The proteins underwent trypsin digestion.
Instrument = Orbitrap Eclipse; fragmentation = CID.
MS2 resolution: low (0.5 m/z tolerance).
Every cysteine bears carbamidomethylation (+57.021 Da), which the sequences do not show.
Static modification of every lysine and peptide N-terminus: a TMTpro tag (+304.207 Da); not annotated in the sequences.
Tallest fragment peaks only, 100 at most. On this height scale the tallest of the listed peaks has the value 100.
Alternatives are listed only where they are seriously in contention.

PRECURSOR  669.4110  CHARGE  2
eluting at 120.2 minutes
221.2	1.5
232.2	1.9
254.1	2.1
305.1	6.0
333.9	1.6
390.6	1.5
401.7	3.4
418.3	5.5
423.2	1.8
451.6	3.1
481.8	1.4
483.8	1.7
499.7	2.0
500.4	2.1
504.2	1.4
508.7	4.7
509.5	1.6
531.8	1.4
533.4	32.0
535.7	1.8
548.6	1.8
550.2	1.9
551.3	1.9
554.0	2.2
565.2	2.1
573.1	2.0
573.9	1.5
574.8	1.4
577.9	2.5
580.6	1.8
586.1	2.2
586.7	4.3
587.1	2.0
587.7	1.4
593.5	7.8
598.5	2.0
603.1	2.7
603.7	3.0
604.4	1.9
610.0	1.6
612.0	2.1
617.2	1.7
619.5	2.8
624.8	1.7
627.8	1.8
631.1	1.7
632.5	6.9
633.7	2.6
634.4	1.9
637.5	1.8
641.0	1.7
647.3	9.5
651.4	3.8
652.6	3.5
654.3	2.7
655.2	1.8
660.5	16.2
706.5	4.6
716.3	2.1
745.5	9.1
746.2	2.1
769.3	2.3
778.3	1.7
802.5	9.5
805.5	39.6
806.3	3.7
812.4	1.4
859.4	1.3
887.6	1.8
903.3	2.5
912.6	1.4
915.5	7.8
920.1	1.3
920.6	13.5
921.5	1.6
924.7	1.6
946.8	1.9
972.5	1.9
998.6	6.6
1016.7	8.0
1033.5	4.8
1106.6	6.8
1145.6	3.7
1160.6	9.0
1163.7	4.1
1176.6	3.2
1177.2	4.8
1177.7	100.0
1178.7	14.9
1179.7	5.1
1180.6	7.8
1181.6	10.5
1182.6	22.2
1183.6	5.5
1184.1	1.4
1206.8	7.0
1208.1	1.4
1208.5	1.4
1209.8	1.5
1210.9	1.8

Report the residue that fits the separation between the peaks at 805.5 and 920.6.
The two peaks differ by 115.1; this matches aspartate (D), residue mass 115.0.

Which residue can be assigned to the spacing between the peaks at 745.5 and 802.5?
The gap is 57.0, which matches glycine (G), residue mass 57.0.

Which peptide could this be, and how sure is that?
LDVLGLTFR
Probability correct: 0.98

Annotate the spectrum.
y7 = 805.5 | b2 = 533.4 | parent-H2O++ = 660.5 | y8 = 920.6 | b5 = 802.5 | b4 = 745.5 | b7 = 1016.7 | b6 = 915.5 | y5 = 593.5 | b3 = 632.5 | b7-H2O = 998.6 | b1 = 418.3 | y6 = 706.5 | b8 = 1163.7 | y8 M+1 = 921.5